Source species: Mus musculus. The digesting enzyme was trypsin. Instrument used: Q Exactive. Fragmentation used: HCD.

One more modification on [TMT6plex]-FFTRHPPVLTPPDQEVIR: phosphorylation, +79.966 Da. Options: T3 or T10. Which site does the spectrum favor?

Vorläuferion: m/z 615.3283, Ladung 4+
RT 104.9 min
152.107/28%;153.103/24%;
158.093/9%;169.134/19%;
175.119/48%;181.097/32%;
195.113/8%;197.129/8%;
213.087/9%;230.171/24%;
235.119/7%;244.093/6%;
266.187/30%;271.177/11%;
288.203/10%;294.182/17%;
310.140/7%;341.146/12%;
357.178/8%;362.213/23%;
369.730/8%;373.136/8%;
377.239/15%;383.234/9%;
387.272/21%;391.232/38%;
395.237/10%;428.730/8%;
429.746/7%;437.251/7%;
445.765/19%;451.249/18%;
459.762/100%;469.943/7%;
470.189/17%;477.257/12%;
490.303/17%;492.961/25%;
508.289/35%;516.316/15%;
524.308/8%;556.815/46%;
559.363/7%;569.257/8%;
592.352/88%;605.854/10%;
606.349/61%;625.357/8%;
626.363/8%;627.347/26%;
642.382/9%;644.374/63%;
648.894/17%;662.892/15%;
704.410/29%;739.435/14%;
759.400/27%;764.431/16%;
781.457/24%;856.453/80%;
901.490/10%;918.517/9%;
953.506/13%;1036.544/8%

b5(2+) at 459.762, b7(2+) at 556.815 and b8(2+) at 606.349 can be explained by T10 but not by T3. The modification sits at T10, so the peptide is [TMT6plex]-FFTRHPPVLT[Phospho]PPDQEVIR.

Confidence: high, 99%
Peak identities: y1 = 175.119; y2 = 288.203; y3 = 387.272; y4 = 516.316; y5 = 644.374; y6 = 759.400; y7 = 856.453; y7(2+) = 428.730; y8 = 953.506; y8(2+) = 477.257; b1 = 377.239; b2 = 524.308; b3 = 625.357; b4 = 781.457; b4(2+) = 391.232; b5 = 918.517; b5(2+) = 459.762; b6(2+) = 508.289; b7(2+) = 556.815; b8(2+) = 606.349; b9(2+) = 662.892; y1-NH3 = 158.093; y2-NH3 = 271.177; y5-H2O = 626.363; y5-NH3 = 627.347; y9-H3PO4 = 1036.544; b4-NH3 = 764.431; b5-NH3 = 901.490; b5-NH3(2+) = 451.249; b10-H3PO4(2+) = 704.410; int. PV-CO = 169.134; int. PP = 195.113; int. PV = 197.129; int. PD = 213.087; int. HP = 235.119; int. DQ = 244.093; int. PPV = 294.182; int. PPD = 310.140; int. PDQ = 341.146; int. QEV = 357.178; int. DQE = 373.136; int. PDQE = 470.189; int. PDQEV = 569.257; tag ion = 230.171